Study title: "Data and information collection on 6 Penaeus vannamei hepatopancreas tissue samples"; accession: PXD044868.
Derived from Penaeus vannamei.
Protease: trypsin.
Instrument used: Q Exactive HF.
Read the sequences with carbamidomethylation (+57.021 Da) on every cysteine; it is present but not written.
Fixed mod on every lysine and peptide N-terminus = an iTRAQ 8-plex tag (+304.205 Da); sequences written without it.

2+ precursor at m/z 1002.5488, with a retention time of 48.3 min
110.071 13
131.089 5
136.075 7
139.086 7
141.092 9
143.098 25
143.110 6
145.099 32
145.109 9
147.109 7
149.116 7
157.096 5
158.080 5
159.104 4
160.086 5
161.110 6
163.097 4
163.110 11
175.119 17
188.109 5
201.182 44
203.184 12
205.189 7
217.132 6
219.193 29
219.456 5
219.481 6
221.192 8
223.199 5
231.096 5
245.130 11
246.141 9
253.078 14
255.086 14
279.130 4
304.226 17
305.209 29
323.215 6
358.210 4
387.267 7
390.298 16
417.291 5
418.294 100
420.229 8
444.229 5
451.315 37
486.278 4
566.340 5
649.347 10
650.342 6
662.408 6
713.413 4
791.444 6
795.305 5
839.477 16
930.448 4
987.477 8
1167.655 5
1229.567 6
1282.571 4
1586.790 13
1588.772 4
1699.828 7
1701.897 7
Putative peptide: LPFINQGGCFDK
Estimated confidence: very strong
Molecular formula: C77[13C]14H142N22[15N]2O24S; Calculated monoisotopic mass: 2003.0760 Da; Backbone bonds with an ion: 8 of 11; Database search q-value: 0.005; Measured neutral mass: 2003.083 Da; Order not fixed by the main ion series: P2-F3, N5-Q6, G8-C9
Peak assignments: 305.209 intact tag, 358.210 internal PFI, 390.298 a_1, 418.294 b_1, 451.315 y_1, 566.340 y_2, 662.408 b_3, 713.413 y_3, 930.448 y_5, 987.477 y_6, 1229.567 y_8, 1586.790 y_11